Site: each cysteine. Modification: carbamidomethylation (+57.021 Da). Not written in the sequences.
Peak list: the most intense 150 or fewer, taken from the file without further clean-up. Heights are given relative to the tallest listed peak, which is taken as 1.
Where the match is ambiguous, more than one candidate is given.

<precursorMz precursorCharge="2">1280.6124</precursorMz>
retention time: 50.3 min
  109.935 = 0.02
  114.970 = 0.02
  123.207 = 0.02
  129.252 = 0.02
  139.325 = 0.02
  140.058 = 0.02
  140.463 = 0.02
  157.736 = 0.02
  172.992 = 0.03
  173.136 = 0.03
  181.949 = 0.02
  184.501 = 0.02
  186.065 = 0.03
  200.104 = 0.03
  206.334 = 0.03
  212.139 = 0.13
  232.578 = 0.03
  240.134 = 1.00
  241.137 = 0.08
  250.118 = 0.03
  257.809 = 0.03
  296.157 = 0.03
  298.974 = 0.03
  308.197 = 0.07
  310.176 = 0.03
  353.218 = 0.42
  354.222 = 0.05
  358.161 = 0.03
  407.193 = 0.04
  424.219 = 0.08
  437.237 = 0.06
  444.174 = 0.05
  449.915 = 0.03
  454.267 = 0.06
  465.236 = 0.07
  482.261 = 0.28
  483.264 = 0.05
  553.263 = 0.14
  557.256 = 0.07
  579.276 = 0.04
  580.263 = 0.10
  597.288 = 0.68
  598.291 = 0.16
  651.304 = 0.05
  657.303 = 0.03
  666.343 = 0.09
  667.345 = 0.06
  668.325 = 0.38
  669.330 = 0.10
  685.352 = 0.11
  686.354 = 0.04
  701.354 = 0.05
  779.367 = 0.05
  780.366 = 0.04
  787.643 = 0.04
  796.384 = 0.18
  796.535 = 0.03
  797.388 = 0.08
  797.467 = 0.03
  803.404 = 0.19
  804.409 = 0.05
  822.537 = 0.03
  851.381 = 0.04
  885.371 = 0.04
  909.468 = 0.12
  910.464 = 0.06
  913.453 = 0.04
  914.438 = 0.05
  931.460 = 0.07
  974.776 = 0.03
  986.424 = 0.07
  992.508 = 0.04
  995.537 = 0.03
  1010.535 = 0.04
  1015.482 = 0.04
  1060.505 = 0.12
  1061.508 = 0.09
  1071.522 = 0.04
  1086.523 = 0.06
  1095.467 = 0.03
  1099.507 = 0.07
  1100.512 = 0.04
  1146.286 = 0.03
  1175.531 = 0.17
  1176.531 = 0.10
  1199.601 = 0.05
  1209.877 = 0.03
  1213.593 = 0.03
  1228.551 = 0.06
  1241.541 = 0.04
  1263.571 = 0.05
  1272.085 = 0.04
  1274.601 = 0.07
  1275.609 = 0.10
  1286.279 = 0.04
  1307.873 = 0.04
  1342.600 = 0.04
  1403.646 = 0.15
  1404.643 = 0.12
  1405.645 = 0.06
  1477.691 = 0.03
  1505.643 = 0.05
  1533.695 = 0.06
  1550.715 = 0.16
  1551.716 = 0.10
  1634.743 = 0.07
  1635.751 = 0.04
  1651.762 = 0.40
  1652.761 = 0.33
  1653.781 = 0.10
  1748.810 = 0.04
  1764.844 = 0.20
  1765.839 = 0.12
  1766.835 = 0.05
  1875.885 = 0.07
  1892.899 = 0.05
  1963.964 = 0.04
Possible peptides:
- (+26)-VNIEDAQITFEVDEQHIENYK (0.90)
Mass error: -1.0 ppm | Share of listed intensity explained: 76% | Bond coverage: 18 of 20 | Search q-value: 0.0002 | Observed mass: 2559.210 Da
What each peak is: {"310.176": "y_2", "424.219": "y_3", "553.263": "y_4", "666.343": "y_5", "803.404": "y_6", "931.460": "y_7", "1060.505": "y_8", "1175.531": "y_9", "1274.601": "y_10", "1403.646": "y_11", "1550.715": "y_12", "1651.762": "y_13", "1764.844": "y_14", "1892.899": "y_15", "240.134": "b_2", "353.218": "b_3", "482.261": "b_4", "597.288": "b_5", "668.325": "b_6", "796.384": "b_7", "909.468": "b_8", "407.193": "y_3-NH3", "913.453": "y_7-H2O", "914.438": "y_7-NH3", "1533.695": "y_12-NH3", "1634.743": "y_13-NH3", "1875.885": "y_15-NH3", "465.236": "b_4-NH3", "579.276": "b_5-H2O", "580.263": "b_5-NH3", "651.304": "b_6-NH3", "992.508": "b_9-H2O", "212.139": "a_2", "454.267": "a_4", "200.104": "internal-AQ", "358.161": "internal-IED", "444.174": "internal-EDAQ", "241.137": "b_2 13C", "354.222": "b_3 13C", "483.264": "b_4 13C", "598.291": "b_5 13C", "667.345": "y_5 13C", "669.330": "b_6 13C", "797.388": "b_7 13C", "804.409": "y_6 13C", "910.464": "b_8 13C", "1061.508": "y_8 13C", "1176.531": "y_9 13C", "1275.609": "y_10 13C", "1404.643": "y_11 13C", "1405.645": "y_11 13C2", "1551.716": "y_12 13C", "1635.751": "y_13-NH3 13C", "1652.761": "y_13 13C", "1765.839": "y_14 13C", "1766.835": "y_14 13C2"}

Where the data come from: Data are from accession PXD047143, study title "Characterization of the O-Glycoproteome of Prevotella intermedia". Sample from Prevotella intermedia ATCC 25611 = DSM 20706. Recorded for this sample: strain: ATCC 25611. For digestion, trypsin was used. The mass spectrometer used for acquisition was Orbitrap Fusion Lumos.